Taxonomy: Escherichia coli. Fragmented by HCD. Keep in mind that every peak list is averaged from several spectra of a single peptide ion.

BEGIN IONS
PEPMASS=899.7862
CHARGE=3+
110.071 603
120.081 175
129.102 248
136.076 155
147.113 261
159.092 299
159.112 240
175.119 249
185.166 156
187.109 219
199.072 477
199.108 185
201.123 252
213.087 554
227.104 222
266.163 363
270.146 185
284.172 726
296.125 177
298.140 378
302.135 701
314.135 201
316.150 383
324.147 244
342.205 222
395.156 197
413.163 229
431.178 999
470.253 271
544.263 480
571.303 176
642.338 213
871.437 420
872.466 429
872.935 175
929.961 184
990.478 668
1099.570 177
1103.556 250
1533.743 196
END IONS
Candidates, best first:
1. M(ox)SSVDILVPDLPESVADATVATWHK 75%
2. MSSVDILVPDLP(ox)ESVADATVATWHK 5%
3. MSSVDILVP(ox)DLPESVADATVATWHK 5%
Positional isomers that this scan does not fully resolve.
Organism: Escherichia coli
Annotation for the first candidate:
- 284.172: y2
- 302.135: int. SVD
- 110.071: imm(H)
- 316.150: int. ESV
- 298.140: int. ESV-H2O
- 266.163: y2-H2O
- 159.092: imm(W)
- 470.253: y3
- 147.113: y1
- 129.102: y1-H2O
- 342.205: int. DIL
- 642.338: y5
- 314.135: int. PES
- 1099.570: y10
- 296.125: int. PES-H2O
- 571.303: y4